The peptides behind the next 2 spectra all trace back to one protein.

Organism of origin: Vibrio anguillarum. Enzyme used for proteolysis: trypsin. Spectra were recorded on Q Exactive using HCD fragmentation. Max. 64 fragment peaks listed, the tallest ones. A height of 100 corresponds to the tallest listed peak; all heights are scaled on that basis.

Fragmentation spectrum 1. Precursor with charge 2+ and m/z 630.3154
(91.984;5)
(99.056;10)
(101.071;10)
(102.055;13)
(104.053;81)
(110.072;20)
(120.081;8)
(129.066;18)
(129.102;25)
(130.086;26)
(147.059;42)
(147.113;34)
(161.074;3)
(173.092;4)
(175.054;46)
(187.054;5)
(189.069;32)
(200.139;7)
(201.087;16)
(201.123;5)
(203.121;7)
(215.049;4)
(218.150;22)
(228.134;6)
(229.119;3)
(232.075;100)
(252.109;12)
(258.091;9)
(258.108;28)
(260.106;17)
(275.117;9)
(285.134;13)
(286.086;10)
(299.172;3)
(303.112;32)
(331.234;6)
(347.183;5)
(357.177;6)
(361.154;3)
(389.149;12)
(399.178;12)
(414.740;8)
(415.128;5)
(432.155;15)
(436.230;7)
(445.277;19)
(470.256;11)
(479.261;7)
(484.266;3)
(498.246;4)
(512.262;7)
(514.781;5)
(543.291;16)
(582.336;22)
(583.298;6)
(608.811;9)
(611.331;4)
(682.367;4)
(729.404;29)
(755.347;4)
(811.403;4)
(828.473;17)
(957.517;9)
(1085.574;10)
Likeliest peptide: [Carbamyl]-MGAEVFHNLAK (90%)
Peak annotations: 147.113 [y1], 218.150 [y2], 331.234 [y3], 445.277 [y4], 582.336 [y5], 729.404 [y6], 828.473 [y7], 414.740 [y7++], 957.517 [y8], 479.261 [y8++], 514.781 [y9++], 1085.574 [y10], 543.291 [y10++], 175.054 [b1], 232.075 [b2], 303.112 [b3], 432.155 [b4], 129.102 [y1-H2O], 130.086 [y1-NH3], 200.139 [y2-H2O], 201.123 [y2-NH3], 470.256 [y8-H2O++], 399.178 [b7-H2O++], 147.059 [a1], 275.117 [a3], 101.071 [int. GA-CO], 129.066 [int. GA], 173.092 [int. AE-CO], 201.087 [int. AE], 228.134 [int. NL], 229.119 [int. EV], 252.109 [int. HN], 258.108 [int. GAE], 285.134 [int. FH], 299.172 [int. NLA], 357.177 [int. GAEV], 436.230 [int. HNLA], 498.246 [int. VFHN], 512.262 [int. FHNL], 102.055 [E immonium], 104.053 [M immonium], 110.072 [H immonium], 120.081 [F immonium]

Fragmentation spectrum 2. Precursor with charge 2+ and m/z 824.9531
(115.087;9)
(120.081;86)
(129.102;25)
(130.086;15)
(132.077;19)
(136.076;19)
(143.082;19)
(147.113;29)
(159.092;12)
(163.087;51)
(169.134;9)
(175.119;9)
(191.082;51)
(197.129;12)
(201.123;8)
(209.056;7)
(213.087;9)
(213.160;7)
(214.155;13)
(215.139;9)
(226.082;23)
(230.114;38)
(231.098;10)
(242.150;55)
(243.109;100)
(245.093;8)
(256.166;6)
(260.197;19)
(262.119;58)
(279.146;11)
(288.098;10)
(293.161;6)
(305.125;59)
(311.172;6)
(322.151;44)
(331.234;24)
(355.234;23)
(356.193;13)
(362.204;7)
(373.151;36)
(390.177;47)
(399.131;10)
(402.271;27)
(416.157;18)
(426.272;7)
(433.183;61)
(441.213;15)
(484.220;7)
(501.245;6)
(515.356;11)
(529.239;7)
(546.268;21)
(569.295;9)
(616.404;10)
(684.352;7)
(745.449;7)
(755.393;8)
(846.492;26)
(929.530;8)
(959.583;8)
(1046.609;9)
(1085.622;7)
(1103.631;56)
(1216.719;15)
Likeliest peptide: [Carbamyl]-FNQIGSLTETLAAIK (85%)
Peak annotations: 147.113 [y1], 260.197 [y2], 331.234 [y3], 402.271 [y4], 515.356 [y5], 616.404 [y6], 745.449 [y7], 846.492 [y8], 959.583 [y9], 1046.609 [y10], 1103.631 [y11], 1216.719 [y12], 191.082 [b1], 305.125 [b2], 433.183 [b3], 546.268 [b4], 129.102 [y1-H2O], 130.086 [y1-NH3], 1085.622 [y11-H2O], 288.098 [b2-NH3], 416.157 [b3-NH3], 529.239 [b4-NH3], 163.087 [a1], 115.087 [int. AA-CO], 143.082 [int. AA], 197.129 [int. LT-H2O], 201.123 [int. SL], 213.087 [int. TE-H2O], 214.155 [int. QI-CO], 215.139 [int. LT], 231.098 [int. TE], 242.150 [int. QI], 243.109 [int. NQ], 256.166 [int. LAA], 356.193 [int. NQI], 120.081 [F immonium]

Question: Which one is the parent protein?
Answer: Enolase (eno, A0A191W6B1).

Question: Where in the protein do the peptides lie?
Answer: MGAEVFHNLAK (185-195), FNQIGSLTETLAAIK (344-358).

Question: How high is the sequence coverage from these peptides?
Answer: The sequence coverage is 26 of 433 residues, equal to 6%.